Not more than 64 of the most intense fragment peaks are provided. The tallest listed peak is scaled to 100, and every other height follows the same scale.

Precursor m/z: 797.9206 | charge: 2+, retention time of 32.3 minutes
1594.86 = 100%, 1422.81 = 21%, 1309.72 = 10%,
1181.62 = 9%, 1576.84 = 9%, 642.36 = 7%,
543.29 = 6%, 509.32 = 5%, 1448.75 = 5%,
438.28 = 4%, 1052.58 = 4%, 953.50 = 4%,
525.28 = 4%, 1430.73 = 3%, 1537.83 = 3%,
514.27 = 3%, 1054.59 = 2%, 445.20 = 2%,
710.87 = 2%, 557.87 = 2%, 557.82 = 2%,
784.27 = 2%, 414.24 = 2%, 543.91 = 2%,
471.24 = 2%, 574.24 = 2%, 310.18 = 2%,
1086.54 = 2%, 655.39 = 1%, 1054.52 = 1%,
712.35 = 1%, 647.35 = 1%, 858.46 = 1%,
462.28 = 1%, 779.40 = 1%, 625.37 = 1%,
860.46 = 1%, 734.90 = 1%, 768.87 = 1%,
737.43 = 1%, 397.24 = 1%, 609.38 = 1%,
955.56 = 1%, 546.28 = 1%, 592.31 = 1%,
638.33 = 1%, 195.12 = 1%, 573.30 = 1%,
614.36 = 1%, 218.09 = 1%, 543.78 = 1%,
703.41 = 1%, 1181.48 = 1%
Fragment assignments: y(2) at 310.18; y(3) at 438.28; y(4) at 509.32; y(6) at 737.43; y(8) at 953.50; y(9) at 1052.58; y(10) at 1181.62; y(11) at 1309.72; y(12) at 1422.81; y(13) at 1537.83; b(4) at 414.24; b(5) at 543.29; b(6) at 642.36; b(10) at 1086.54; b(10)²⁺ at 543.78; b(13) at 1448.75; b(5)-H2O at 525.28; b(7)-NH3 at 712.35; b(13)-H2O at 1430.73; a(6) at 614.36; p at 1594.86; EVSE internal at 445.20; VAKY internal at 462.28
ID: GDLKEVSEEVAKYK [firm]
Molecular formula: C70H115N17O25 | Theoretical neutral mass: 1593.8250 Da | Share of listed intensity explained: 80% | Backbone bonds with an ion: 11 of 13 | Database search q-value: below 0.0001 | Observed mass: 1593.827 Da

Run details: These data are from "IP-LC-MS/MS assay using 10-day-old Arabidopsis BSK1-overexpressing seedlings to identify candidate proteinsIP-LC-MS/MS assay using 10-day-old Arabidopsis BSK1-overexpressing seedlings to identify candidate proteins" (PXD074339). Derived from Arabidopsis thaliana. Sample conditions: material: seedlings; time: 10 days; extract: anti-GFP immunoprecipitation. Enzymatic digestion was performed using trypsin. Acquisition details: instrument timsTOF Pro, fragmentation CID.